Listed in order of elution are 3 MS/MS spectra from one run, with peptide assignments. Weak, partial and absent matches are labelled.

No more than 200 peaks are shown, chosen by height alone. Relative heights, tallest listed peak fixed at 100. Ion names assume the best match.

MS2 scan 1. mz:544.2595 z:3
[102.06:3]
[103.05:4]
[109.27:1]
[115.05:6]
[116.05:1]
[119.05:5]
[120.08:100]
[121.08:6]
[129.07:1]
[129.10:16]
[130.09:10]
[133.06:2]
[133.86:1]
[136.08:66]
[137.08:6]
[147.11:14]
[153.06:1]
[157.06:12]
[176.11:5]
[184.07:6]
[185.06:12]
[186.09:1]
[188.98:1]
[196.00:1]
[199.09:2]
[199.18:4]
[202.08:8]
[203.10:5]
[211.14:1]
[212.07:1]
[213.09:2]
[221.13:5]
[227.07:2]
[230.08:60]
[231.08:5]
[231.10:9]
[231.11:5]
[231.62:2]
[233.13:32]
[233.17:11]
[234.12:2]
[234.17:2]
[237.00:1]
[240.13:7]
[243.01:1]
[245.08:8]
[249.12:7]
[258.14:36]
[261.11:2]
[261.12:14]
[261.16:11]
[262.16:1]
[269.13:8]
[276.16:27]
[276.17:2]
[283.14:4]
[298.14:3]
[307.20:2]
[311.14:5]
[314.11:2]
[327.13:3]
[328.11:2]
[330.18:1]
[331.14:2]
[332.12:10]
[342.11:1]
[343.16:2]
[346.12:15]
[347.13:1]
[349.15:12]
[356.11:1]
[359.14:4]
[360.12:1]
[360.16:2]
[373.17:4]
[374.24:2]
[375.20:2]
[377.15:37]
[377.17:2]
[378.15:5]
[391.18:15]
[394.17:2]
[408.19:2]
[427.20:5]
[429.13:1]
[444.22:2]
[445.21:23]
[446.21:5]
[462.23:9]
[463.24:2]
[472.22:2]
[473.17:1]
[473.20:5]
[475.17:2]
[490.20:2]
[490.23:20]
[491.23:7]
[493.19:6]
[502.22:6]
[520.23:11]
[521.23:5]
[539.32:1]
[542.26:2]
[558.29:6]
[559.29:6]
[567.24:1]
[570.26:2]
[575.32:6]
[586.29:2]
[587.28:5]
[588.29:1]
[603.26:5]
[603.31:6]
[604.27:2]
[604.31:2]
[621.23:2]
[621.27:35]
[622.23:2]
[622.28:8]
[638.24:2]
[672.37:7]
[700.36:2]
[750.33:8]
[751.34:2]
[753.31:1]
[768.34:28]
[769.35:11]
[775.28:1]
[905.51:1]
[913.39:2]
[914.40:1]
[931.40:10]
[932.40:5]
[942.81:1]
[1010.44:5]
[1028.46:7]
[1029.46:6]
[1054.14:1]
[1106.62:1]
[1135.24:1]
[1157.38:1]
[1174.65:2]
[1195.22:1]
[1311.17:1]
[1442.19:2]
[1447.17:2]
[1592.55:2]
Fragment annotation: 147.11: y1, 276.16: y2, 391.18: y3, 520.23: y4, 621.27: y5, 311.14: y5 2+, 768.34: y6, 931.40: y7, 1028.46: y8, 230.08: b2, 377.15: b3, 490.23: b4, 603.31: b5, 700.36: b6, 129.10: y1-H2O, 130.09: y1-NH3, 258.14: y2-H2O, 373.17: y3-H2O, 502.22: y4-H2O, 603.26: y5-H2O, 750.33: y6-H2O, 913.39: y7-H2O, 1010.44: y8-H2O, 212.07: b2-H2O, 359.14: b3-H2O, 360.12: b3-NH3, 472.22: b4-H2O, 473.20: b4-NH3, 586.29: b5-NH3, 202.08: a2, 349.15: a3, 462.23: a4, 575.32: a5, 672.37: a6, 203.10: internal TE-CO, 211.14: internal LP, 213.09: internal TE-H2O, 221.13: internal FT-CO, 227.07: internal ED-H2O, 231.10: internal TE, 231.11: internal FT-H2O, 233.13: internal PY-CO, 233.17: internal FL-CO, 245.08: internal ED, 249.12: internal FT, 261.12: internal PY, 261.16: internal FL, 328.11: internal TED-H2O, 346.12: internal TED, 374.24: internal FLL, 408.19: internal PYF, 493.19: internal FTED, 753.31: internal PYFTED, 102.06: imm. E, 120.08: imm. F, 136.08: imm. Y, 121.08: imm. F isotope, 137.08: imm. Y isotope, 231.08: b2 isotope, 234.17: internal FL-CO isotope, 262.16: internal FL isotope, 347.13: internal TED isotope, 378.15: b3 isotope, 463.24: a4 isotope, 491.23: b4 isotope, 521.23: y4 isotope, 604.27: y5-H2O isotope, 604.31: b5 isotope, 622.28: y5 isotope, 751.34: y6-H2O isotope, 769.35: y6 isotope, 914.40: y7-H2O isotope, 932.40: y7 isotope, 1029.46: y8 isotope
Putative IDs:
1. NN[+0.9840]FLLPYFTEDEK (prob. 80%)
2. N[+0.9840]NFLLPYFTEDEK (prob. 15%)
The doubt is over which residue is modified.

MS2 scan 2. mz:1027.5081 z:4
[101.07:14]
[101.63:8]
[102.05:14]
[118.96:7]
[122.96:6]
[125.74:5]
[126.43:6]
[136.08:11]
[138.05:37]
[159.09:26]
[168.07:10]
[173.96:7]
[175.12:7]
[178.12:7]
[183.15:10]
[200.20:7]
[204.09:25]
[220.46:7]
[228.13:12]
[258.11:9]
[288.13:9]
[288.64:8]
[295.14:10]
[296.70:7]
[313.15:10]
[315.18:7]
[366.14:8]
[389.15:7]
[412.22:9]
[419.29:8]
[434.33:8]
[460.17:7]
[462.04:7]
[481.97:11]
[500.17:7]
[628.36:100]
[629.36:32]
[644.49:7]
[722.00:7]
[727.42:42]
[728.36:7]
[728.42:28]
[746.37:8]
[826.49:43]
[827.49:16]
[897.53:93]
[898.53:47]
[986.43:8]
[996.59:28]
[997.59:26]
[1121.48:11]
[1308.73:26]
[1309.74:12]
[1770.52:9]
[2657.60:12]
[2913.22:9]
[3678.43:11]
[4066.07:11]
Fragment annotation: 175.12: y1, 628.36: y5, 727.42: y6, 826.49: y7, 897.53: y8, 996.59: y9, 1308.73: y12, 746.37: b6, 728.36: b6-H2O, 1121.48: b9-H2O, 102.05: a1, 228.13: internal VQ, 258.11: internal QE, 288.13: internal TW, 295.14: internal PSQ-H2O, 313.15: internal PSQ, 412.22: internal LNSP, 101.07: imm. Q, 136.08: imm. Y, 159.09: imm. W, 629.36: y5 isotope, 728.42: y6 isotope, 827.49: y7 isotope, 898.53: y8 isotope, 997.59: y9 isotope, 1309.74: y12 isotope
Putative IDs:
1. EDPIKYN[+0.9840]DYLEVQEMTDITWLNSPSQVAVVPWGLR (prob. 35%)
2. EDPIKYNDYLEVQEMTDITWLN[+0.9840]SPSQVAVVPWGLR (prob. 10%)
3. EDPIKYNDYLEVQ[+0.9840]EMTDITWLNSPSQVAVVPWGLR (prob. 10%)
4. another sequence or form (prob. 45%)
The doubt is over which residue is modified.

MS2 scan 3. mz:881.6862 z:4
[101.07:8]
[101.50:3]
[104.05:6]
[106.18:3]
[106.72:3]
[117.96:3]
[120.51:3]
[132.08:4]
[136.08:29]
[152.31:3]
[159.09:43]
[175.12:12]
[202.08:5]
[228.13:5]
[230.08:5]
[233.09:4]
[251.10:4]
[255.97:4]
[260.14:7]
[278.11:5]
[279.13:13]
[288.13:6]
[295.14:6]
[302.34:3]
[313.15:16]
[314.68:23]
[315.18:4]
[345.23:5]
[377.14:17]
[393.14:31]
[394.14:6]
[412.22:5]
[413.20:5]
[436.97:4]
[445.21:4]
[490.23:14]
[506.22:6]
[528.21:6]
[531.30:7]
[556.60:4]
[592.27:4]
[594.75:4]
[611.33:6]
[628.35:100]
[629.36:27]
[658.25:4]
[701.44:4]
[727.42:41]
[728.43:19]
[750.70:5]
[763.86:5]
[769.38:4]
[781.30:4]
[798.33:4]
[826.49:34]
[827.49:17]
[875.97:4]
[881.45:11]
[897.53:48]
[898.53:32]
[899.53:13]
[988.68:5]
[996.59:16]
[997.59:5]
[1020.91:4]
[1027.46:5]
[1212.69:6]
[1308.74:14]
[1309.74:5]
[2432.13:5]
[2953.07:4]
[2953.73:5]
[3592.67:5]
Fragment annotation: 175.12: y1, 345.23: y3, 531.30: y4, 628.35: y5, 314.68: y5 2+, 727.42: y6, 826.49: y7, 897.53: y8, 996.59: y9, 1308.74: y12, 278.11: b2, 393.14: b3, 798.33: b6, 611.33: y5-NH3, 781.30: b6-NH3, 202.08: internal NS, 228.13: internal VQ, 230.08: internal ND, 233.09: internal MT, 260.14: internal TW-CO, 288.13: internal TW, 295.14: internal PSQ-H2O, 313.15: internal PSQ, 412.22: internal LNSP, 506.22: internal NDYL, 101.07: imm. Q, 104.05: imm. M, 136.08: imm. Y, 159.09: imm. W, 315.18: y5 2+ isotope, 394.14: b3 isotope, 629.36: y5 isotope, 728.43: y6 isotope, 827.49: y7 isotope, 898.53: y8 isotope, 899.53: y8 2nd isotope, 997.59: y9 isotope, 1309.74: y12 isotope
Putative IDs:
1. YNDYLEVQEMTDITWLNSPSQVAVVPWGLR (prob. 90%)
Calculated monoisotopic mass: 3522.7130 Da
Share of listed intensity explained: 77%
Bond coverage: 12 of 29

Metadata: The sample was obtained from Homo sapiens. Study of full-length transmembrane alpha-Klotho expression across human tissues and primary cells, using antibody methods plus targeted PRM mass spectrometry. Gel bands of 75-150 kDa were digested and analysed to detect full-length isoform-specific peptides. Recombinant human alpha-Klotho served as reference control. The sample: method: PRM, Q Exactive, gel band 75-150 kDa; material: recombinant human full-length alpha-Klotho protein (control). The digestion used trypsin. Fragmentation mode: HCD.